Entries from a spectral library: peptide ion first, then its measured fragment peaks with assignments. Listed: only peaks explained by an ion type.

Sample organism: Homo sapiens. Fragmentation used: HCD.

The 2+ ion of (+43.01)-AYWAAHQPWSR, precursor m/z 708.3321
159.0912;77 <immonium W>, 175.1185;17 <y1>, 258.1226;7 <int(WA)>, 262.1500;6 <y2>, 266.1230;10 <int(HQ)>, 278.1130;29 <b2>, 350.1501;10 <int(YW)>, 405.7011;13 <y6++>, 421.1853;13 <int(YWA)>, 436.1962;10 <b7++>
441.2250;9 <y7++>, 464.1913;27 <b3>, 476.7397;19 <y8++>, 528.2527;10 <y4-NH3>, 535.2280;24 <b4>, 545.2818;100 <y4>, 561.2696;8 <y9-NH3++>, 569.7803;30 <y9++>, 651.3094;20 <y10++>, 655.3321;9 <y5-H2O>
656.3177;12 <y5-NH3>, 673.3405;39 <y5>, 699.8135;10 <precursor-NH3++>, 700.3170;13 <precursor-NH3++ isotope>, 743.3241;8 <b6>, 810.3986;76 <y6>, 864.4131;10 <y7-NH3>, 871.3773;15 <b7>, 881.4346;86 <y7>, 952.4723;96 <y8>
1138.5504;31 <y9>
Confidence in the match: 0.99

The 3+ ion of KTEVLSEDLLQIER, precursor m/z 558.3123
158.0933;6 <y1-NH3>, 175.1203;67 <y1>, 183.1142;2 <int(LS-H2O)>, 189.0883;5 <int(SE-CO)>, 199.0734;5 <int(SE-H2O)>, 201.1253;11 <int(LS)>, 215.1410;3 <int(IE-CO)>, 217.0843;11 <int(SE)>, 225.1248;5 <int(IE-H2O)>, 227.0688;6 <int(ED-H2O)>
229.1200;6 <int(EV)>, 231.0997;3 <int(TE)>, 242.1517;13 <int(LQ)>, 243.1355;2 <int(IE)>, 245.0791;3 <int(ED)>, 286.1557;5 <y2-H2O>, 287.1376;3 <y2-NH3>, 304.1638;29 <y2>, 314.1010;3 <int(SED-H2O)>, 330.1684;8 <int(TEV)>
332.1107;14 <int(SED)>, 400.2225;3 <y3-NH3>, 417.2484;64 <y3>, 445.1987;7 <int(LSED)>, 458.2654;11 <b4>, 527.2968;45 <y4-H2O>, 528.2831;37 <y4-NH3>, 545.3083;100 <y4>, 553.3409;2 <b5-H2O>, 571.3490;20 <b5>
658.3925;86 <y5>, 771.4800;14 <y6>, 884.4478;6 <b8-H2O>, 886.5078;10 <y7>, 902.4534;51 <b8>, 997.5333;3 <b9-H2O>, 1015.5406;23 <b9>
Confidence in the match: 0.99

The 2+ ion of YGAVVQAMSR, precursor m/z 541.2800
136.0756;35 <immonium Y>, 143.1174;5 <int(AV-CO)>, 158.0920;1 <y1-NH3>, 171.1127;3 <int(AV)>, 171.1487;2 <int(VV-CO)>, 175.1188;8 <y1>, 193.0973;3 <a2>, 199.1432;2 <int(VV)>, 221.0920;47 <b2>, 228.1341;13 <int(VQ)>
245.1249;4 <y2-NH3>, 262.1507;6 <y2>, 264.1350;1 <a3>, 287.6415;3 <y5-H2O++>, 292.1288;51 <b3>, 299.1706;2 <int(VQA)>, 327.2018;5 <int(VVQ)>, 331.1456;1 <int(QAM)>, 346.1794;7 <y6++>, 363.2028;17 <a4>
391.1967;12 <b4>, 393.1911;10 <y3>, 447.2030;2 <y4-NH3>, 464.2277;27 <y4>, 574.2729;8 <y5-H2O>, 575.2617;11 <y5-NH3>, 592.2867;61 <y5>, 691.3552;100 <y6>, 790.4224;32 <y7>, 861.4635;17 <y8>
918.4799;33 <y9>, 1081.5475;2 <precursor>
Confidence in the match: 0.90

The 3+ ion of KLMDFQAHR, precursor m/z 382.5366
110.0723;17 <immonium H>, 112.0876;3 <immonium R-NH3>, 120.0819;100 <immonium F>, 156.5936;4 <y2++>, 158.0935;8 <y1-NH3>, 175.1202;92 <y1>, 209.1054;16 <int(AH)>, 217.1386;18 <int(LM-CO)>, 219.0805;3 <int(MD-CO)>, 224.1774;8 <b2-H2O>
225.1610;11 <b2-NH3>, 242.1863;3 <b2>, 245.1332;5 <int(LM)>, 247.0762;10 <int(MD)>, 276.1376;4 <int(FQ)>, 294.1703;10 <y2-H2O>, 295.1532;4 <y2-NH3>, 312.1818;36 <y2>, 355.2186;13 <b3-H2O>, 356.2046;3 <b3-NH3>
360.1604;11 <int(LMD)>, 366.1921;4 <y3-NH3>, 373.2281;3 <b3>, 394.1454;4 <int(MDF)>, 470.2468;5 <b4-H2O>, 471.2308;28 <b4-NH3>, 488.2596;27 <b4>, 493.2662;3 <y4-H2O>, 494.2519;38 <y4-NH3>, 511.2786;28 <y4>
618.3049;4 <b5-NH3>, 635.3240;13 <b5>, 658.3502;27 <y5>, 755.3751;2 <y6-H2O>, 756.3463;12 <y6-NH3>, 773.3762;40 <y6>, 904.4168;9 <y7>
Confidence in the match: 0.99